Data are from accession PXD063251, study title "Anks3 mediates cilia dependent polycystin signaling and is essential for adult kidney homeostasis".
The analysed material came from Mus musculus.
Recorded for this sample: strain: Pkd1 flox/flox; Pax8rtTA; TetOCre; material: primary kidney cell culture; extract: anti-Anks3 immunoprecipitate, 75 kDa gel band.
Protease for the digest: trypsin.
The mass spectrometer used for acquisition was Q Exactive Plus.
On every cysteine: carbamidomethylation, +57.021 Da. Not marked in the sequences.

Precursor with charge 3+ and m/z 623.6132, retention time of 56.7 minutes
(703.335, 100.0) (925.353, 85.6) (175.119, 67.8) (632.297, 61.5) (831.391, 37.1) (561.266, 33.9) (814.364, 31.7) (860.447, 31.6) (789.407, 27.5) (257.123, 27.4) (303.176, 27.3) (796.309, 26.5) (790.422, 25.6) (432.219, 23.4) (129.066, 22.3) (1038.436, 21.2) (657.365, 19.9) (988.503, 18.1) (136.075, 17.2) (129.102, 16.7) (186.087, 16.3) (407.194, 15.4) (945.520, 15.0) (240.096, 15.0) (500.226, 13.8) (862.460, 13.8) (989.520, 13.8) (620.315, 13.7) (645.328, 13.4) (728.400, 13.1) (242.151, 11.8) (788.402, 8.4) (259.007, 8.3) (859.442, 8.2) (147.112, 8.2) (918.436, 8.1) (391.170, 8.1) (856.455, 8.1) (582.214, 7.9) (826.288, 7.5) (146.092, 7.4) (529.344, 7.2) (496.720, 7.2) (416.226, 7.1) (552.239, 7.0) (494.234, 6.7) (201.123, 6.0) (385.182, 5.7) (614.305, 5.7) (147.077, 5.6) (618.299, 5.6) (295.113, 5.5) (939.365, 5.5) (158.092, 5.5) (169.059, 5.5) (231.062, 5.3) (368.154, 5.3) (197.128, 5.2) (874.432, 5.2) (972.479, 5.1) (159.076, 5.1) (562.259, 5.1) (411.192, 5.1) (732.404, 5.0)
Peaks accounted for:
m/z 175.119: y1 +R
m/z 303.176: y2 +Q
m/z 432.219: y3 +E
m/z 561.266: y4 +E
m/z 632.297: y5 +A
m/z 703.335: y6 +A
m/z 831.391: y7 +Q
m/z 552.239: b5
m/z 796.309: b7 +ED
m/z 925.353: b8 +E
m/z 1038.436: b9 +L
m/z 158.092: y1-NH3
m/z 814.364: y7-NH3
m/z 407.194: y7-H2O 2+
m/z 242.151: internal-LQ
Top hit: VDAHEEDELQAAEEQR - near certain
Modified residues: none; Calculated mass: 1867.8184 Da; Error: -0.3 ppm; Matched intensity: 51%; Bond coverage: 10 of 15; Protein match: Coiled-coil domain-containing protein 93 (Ccdc93, Q7TQK5); Protein's organism: Mus musculus; Precursor neutral mass: 1867.818 Da